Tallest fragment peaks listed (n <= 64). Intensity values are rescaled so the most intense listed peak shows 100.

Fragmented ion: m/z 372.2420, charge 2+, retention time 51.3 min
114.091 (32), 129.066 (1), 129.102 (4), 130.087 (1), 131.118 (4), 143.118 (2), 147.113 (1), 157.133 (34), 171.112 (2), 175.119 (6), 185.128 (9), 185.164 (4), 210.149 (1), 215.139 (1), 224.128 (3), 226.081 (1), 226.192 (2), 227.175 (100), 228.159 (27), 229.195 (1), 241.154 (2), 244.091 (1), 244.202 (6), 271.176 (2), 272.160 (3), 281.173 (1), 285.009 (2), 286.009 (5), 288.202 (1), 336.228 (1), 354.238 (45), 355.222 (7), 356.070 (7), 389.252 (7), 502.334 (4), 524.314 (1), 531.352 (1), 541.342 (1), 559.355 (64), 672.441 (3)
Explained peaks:
a2: 157.133
y1: 175.119
b2: 185.128
y2-17: 271.176
internal GLT: 272.160
y2: 288.202
y3: 389.252
y4: 502.334
y5-18: 541.342
y5: 559.355
y6: 672.441
First choice: ALGLTIR [99%]
Elemental formula: C33H62N10O9; Theoretical neutral mass: 742.4701 Da; Error: -0.9 ppm; From protein: 3-ketoacyl-CoA thiolase (fadA, Q9KNI0); Taxon: Vibrio cholerae; Neutral mass: 742.469 Da; Residues whose order the peaks leave open: none

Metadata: The material is from Vibrio cholerae O1 biovar El Tor str. N16961. Experimental condition: material: cell lysate immunoprecipitate; genotype: wild type with SPA-tagged vcdP over-expression plasmid; treatment: anti-FLAG pull-down; medium: LB; time: mid-log phase. Digest: trypsin. Spectra were acquired by HCD fragmentation; the instrument was Q Exactive Plus.